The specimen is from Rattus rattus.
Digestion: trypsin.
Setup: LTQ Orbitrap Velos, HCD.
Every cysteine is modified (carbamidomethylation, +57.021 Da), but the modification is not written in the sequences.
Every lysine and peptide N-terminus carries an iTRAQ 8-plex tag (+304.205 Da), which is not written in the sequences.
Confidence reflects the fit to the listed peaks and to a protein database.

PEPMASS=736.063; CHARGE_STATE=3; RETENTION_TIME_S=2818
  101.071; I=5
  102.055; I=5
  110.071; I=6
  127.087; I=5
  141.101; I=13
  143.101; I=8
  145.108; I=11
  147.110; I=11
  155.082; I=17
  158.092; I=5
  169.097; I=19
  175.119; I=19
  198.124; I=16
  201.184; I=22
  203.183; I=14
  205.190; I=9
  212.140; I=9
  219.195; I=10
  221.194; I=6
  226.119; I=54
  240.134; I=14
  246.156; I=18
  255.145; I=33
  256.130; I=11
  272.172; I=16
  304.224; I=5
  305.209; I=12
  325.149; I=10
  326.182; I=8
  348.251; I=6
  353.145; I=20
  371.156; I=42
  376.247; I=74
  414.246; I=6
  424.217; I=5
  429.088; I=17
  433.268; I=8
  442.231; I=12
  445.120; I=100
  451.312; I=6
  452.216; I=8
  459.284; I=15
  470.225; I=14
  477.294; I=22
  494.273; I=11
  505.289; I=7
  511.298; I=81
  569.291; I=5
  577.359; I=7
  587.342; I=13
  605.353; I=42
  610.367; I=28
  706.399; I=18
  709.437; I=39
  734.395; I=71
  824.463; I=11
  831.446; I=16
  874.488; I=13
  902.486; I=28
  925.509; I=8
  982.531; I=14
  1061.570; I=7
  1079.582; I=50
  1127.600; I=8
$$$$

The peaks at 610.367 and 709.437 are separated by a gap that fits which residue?
They sit 99.070 apart, and that matches valine (V) (residue mass 99.068).

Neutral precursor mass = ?
2205.167 Da, i.e. (m/z − 1.00728) × 3.

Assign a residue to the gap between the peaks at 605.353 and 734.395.
The gap amounts to 129.042; the matching residue is glutamate (E) at residue mass 129.043.

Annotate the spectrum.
{"175.119": "y1", "272.172": "y2", "414.246": "y4", "511.298": "y5", "610.367": "y6", "709.437": "y7", "824.463": "y8", "925.509": "y9", "982.531": "y10", "1079.582": "y11", "376.247": "b1", "477.294": "b2", "605.353": "b3", "734.395": "b4", "831.446": "b5", "902.486": "b6", "1127.600": "b8", "158.092": "y1-17", "255.145": "y2-17", "326.182": "y3-17", "494.273": "y5-17", "1061.570": "y11-18", "459.284": "b2-18", "587.342": "b3-18", "348.251": "a1", "577.359": "a3", "706.399": "a4", "874.488": "a6", "127.087": "int PG-28", "141.101": "int PA-28", "155.082": "int PG", "169.097": "int PA", "198.124": "int PQ-28", "226.119": "int PQ", "240.134": "int PAA", "256.130": "int PGT", "371.156": "int PGTD", "470.225": "int PGTDV", "569.291": "int PGTDVV", "101.071": "Q immonium", "102.055": "E immonium", "305.209": "cleaved tag"}

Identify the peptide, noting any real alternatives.
ATQEPAPQPGTDVVPAAPR
Confidence: firm, 99%
Could also be: none

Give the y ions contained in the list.
y1, y2, y4, y5, y6, y7, y8, y9, y10 and y11.

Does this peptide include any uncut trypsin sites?
No missed sites.

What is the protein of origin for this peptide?
FLYWCH-type zinc finger-containing protein 1 (rCG_33321, A6HCM1, Rattus norvegicus), residues 16 to 34; the same sequence is also encoded elsewhere (other genes: 1).

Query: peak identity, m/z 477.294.
Identity of m/z 477.294: b2 - the first 2 residues (AT), charge 1+.